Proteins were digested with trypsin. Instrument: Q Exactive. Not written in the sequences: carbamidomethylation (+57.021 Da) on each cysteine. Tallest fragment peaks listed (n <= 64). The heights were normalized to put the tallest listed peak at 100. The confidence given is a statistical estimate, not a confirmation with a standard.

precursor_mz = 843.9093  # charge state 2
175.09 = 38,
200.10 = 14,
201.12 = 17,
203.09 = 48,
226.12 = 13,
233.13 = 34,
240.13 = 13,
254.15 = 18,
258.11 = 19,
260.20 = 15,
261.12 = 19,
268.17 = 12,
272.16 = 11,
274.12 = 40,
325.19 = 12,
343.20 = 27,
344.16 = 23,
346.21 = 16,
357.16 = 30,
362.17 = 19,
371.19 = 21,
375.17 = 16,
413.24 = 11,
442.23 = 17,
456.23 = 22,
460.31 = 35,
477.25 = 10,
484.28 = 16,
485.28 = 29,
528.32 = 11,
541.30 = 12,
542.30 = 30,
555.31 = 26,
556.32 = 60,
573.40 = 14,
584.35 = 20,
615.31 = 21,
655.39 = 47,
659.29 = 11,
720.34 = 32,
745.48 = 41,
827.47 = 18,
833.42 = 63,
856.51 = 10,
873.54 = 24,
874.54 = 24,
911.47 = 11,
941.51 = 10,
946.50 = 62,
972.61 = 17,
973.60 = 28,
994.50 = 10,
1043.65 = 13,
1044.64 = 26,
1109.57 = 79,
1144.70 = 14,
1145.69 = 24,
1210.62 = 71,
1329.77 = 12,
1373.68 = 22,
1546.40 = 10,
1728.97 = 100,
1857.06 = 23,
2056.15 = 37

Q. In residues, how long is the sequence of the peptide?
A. 15 amino acid residues.

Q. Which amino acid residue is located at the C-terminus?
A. Lysine, i.e. K.

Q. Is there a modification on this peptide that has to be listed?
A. No, there is none to report.

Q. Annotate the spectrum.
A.
200.10,AGA internal
201.12,y2-NH3
344.16,PYT-H2O internal
346.21,y4
362.17,PYT internal
477.25,y5
720.34,y7
833.42,y8
946.50,y9
1109.57,y10
1210.62,y11
1373.68,y12

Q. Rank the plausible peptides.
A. ESPYTYIINEMAGAK (99%)
Likely co-fragmented peptide: MAATVAQKPGLMGQTAVQTAISILK (3+, m/z 843.47): b2 203.09, y2 260.20, b3 274.12, b4 375.17, y4 460.31, y5 573.40, y7 745.48, y8 873.54, y9 972.61, y10 1043.65, y11 1144.70, y13 1329.77